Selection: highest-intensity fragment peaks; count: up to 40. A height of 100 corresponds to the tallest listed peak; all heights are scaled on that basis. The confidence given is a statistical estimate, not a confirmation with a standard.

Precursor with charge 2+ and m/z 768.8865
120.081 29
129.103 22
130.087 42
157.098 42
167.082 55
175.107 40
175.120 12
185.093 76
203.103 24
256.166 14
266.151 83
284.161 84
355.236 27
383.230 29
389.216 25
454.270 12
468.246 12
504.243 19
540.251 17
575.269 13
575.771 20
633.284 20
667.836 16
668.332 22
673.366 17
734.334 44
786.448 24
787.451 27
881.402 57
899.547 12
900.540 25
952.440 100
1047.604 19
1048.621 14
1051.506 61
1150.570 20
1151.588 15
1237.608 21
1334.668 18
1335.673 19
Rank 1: TTPSVVAFTEDNQK
Estimated confidence: firm, 99%
Mods: none
Elemental formula: C66H105N17O25
Mass error: +7.6 ppm
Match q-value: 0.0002
Observed mass: 1535.758 Da
Stretches of unproven order: N12-K14
Fragment ions: F immonium = 120.081, y1-H2O = 129.103, y1-NH3 = 130.087, a2 = 175.107, b2-H2O = 185.093, b2 = 203.103, internal-PSV-H2O = 266.151, internal-PSV = 284.161, internal-PSVV = 383.230, y3 = 389.216, internal-PSVVA = 454.270, b5-H2O = 468.246, y4 = 504.243, y5 = 633.284, y12++ = 667.836, y12++ iso1 = 668.332, y6 = 734.334, y7 = 881.402, y8 = 952.440, y9 = 1051.506, y10 = 1150.570, y11 = 1237.608, y12 = 1334.668, y12 iso1 = 1335.673

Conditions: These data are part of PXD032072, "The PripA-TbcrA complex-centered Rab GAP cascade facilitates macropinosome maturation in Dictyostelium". The sample is from Dictyostelium discoideum. The study identifies the PripA-TbcrA complex acting as a Rab GAP cascade during macropinosome maturation in Dictyostelium. Proteins bound to PripA-GFP were pulled down with anti-GFP beads, separated by SDS-PAGE, and each lane was cut into three slices for LC-MS/MS. Protease: trypsin. Fragment spectra were generated by HCD and measured on Q Exactive.